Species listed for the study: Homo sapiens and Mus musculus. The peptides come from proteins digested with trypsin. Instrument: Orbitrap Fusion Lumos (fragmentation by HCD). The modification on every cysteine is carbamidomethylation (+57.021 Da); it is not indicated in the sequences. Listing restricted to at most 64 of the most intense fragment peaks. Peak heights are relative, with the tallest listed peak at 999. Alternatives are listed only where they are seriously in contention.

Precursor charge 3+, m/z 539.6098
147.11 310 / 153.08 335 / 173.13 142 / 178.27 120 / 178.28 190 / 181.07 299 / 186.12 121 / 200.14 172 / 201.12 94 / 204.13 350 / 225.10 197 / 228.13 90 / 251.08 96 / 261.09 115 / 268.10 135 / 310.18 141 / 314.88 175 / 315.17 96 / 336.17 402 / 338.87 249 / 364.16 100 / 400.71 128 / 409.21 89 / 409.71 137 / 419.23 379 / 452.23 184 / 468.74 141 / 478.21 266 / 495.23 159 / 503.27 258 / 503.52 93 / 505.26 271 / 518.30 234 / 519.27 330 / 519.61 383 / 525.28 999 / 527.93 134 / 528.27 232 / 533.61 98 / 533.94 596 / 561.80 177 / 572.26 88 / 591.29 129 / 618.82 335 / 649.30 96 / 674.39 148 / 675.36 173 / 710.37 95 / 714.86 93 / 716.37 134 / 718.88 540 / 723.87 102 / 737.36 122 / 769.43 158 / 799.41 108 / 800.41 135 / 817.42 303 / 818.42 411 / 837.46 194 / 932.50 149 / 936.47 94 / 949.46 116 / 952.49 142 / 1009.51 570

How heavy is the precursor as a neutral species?
Neutral mass = 3 × (m/z − 1.00728) = 1615.808 Da.

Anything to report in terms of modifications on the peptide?
Yes, it carries carbamylation on the N-terminus.

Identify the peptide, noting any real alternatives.
(carb)-HSLNIGDYNRTVGK
Posterior probability: 90%

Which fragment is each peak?
prec-NH3+++ = 533.94; y9 = 1009.51; y13++ = 718.88; y7++ = 419.23; y2 = 204.13; a1 = 153.08; y11++ = 618.82; y1 = 147.11; b1 = 181.07; y9++ = 505.26; b4-NH3 = 478.21; y7 = 837.46; y10++ = 561.80; y12++ = 675.36; internal LN-CO = 200.14; b4 = 495.23; y6 = 674.39; internal SL-CO = 173.13; y8 = 952.49; b2 = 268.10; b5-NH3 = 591.29; y2-H2O = 186.12; prec-H2O+++ = 533.61; internal SLN = 315.17; b11-NH3++ = 649.30; y13-NH3++ = 710.37; internal SL = 201.12; internal LN = 228.13

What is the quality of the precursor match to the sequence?
From the calculated m/z, 539.6095, an error of +0.6 ppm follows.

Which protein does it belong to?
Trinucleotide repeat-containing gene 6A protein (TNRC6A, Q8NDV7, Homo sapiens), residues 1244 to 1257; number of other genes with the same peptide: 1.

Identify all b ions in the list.
b1, b2 and b4.